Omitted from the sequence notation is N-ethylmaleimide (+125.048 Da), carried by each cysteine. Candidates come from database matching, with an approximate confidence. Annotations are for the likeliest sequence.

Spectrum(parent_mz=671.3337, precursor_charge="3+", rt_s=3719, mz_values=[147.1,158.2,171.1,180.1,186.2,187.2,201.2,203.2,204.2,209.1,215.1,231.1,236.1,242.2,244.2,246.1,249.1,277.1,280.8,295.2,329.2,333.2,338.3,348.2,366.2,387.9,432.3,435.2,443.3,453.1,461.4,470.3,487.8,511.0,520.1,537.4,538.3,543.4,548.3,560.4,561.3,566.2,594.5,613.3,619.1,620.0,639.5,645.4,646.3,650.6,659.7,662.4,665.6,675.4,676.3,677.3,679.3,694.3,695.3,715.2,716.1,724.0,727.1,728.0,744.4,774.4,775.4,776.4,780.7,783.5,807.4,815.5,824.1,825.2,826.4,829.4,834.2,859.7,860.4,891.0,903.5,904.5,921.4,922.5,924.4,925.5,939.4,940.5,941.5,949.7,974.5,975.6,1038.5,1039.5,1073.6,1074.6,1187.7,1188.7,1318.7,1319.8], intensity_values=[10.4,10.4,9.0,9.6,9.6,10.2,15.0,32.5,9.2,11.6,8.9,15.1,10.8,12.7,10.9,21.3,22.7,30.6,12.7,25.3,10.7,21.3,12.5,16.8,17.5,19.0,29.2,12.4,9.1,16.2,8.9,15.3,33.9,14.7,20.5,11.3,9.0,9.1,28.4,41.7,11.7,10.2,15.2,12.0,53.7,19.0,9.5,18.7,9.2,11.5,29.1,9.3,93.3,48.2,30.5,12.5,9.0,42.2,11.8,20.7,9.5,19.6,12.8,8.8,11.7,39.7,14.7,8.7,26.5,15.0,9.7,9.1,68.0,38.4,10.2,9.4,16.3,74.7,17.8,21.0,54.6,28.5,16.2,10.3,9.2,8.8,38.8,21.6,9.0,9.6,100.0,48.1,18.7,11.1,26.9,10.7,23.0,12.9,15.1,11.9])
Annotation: y2-17 215.1 | b2-18 277.1 | y5^2+ 280.8 | b2 295.2 | y3 333.2 | b3-18 or b6^2+ 348.2 | b3 366.2 | y7^2+ 387.9 | y4 432.3 | b4-18 435.2 | b4 453.1 | b8^2+ 470.3 | y9^2+ 487.8 | y10^2+ 537.4 | y5-17 543.4 | y5 560.4 | y5 M+1 561.3 | b5 566.2 | y17^3+ 619.1 | precursor-18^3+ 665.6 | y6 675.4 | b6 694.3 | b6 M+1 695.3 | y13^2+ 724.0 | b13^2+ 727.1 | y7 774.4 | y7 M+1 775.4 | y14^2+ 780.7 | b7-18 807.4 | y15^2+ 824.1 | y16^2+ 859.7 | b16^2+ 891.0 | y8 903.5 | y8 M+1 904.5 | b8-18 921.4 | b8-18 M+1 922.5 | b8 939.4 | b8 M+1 940.5 | y9 974.5 | y9 M+1 975.6 | b9 1038.5 | b9 M+1 1039.5 | y10 1073.6 | y10 M+1 1074.6 | y11 1187.7 | y11 M+1 1188.7 | y12 1318.7 | y12 M+1 1319.8
Suggested sequence: [+42.0106]-DHASIQMNVAEVDKVTGR [tentative, 55%]

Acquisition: Organisms in this study: Homo sapiens and Mus musculus. Conditions of this sample: extract: in-gel tryptic digest. Digestion enzyme: trypsin. Instrument: Orbitrap Fusion Lumos; fragmentation: HCD. Low-resolution MS/MS; allow 0.5 m/z on fragment masses.